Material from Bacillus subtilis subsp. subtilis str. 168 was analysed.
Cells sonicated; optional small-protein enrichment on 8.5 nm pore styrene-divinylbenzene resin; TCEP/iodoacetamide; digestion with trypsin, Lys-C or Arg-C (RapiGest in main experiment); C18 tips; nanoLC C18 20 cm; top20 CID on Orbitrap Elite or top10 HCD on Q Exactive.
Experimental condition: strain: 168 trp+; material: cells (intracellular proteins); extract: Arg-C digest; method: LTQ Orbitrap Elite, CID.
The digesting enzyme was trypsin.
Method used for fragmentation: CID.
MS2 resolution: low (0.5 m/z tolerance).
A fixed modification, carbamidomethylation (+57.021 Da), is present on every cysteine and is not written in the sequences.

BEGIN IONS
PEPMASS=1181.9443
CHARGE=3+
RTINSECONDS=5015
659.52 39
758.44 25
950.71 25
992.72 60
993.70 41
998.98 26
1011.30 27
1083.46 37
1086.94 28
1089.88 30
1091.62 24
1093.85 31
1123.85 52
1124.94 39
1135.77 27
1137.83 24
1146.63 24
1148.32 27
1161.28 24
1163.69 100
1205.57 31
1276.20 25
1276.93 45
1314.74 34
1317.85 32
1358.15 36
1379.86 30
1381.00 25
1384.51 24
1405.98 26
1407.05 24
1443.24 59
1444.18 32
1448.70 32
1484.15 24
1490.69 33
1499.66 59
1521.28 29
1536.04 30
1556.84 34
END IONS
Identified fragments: 659.52: y(6), 758.44: y(7), 992.72: y(9), 993.70: y(9) 13C, 1083.46: b(21)++, 1091.62: y(10), 1148.32: y(22)++, 1161.28: b(23)-H2O++, 1205.57: y(11), 1276.93: b(25)++, 1317.85: y(25)++, 1358.15: b(26)++, 1379.86: y(13), 1381.00: y(13) 13C, 1443.24: b(28)++, 1499.66: b(29)++, 1556.84: b(30)++
First choice: AYEAGAFEAILLR[Deamidated]DGVVTEGTSSNVYAVINGTVR
Conf.: 25%
Also possible: AYEAGAFEAILLRDGVVTEGTSSN[Deamidated]VYAVINGTVR [5%]
The doubt is over which residue is modified.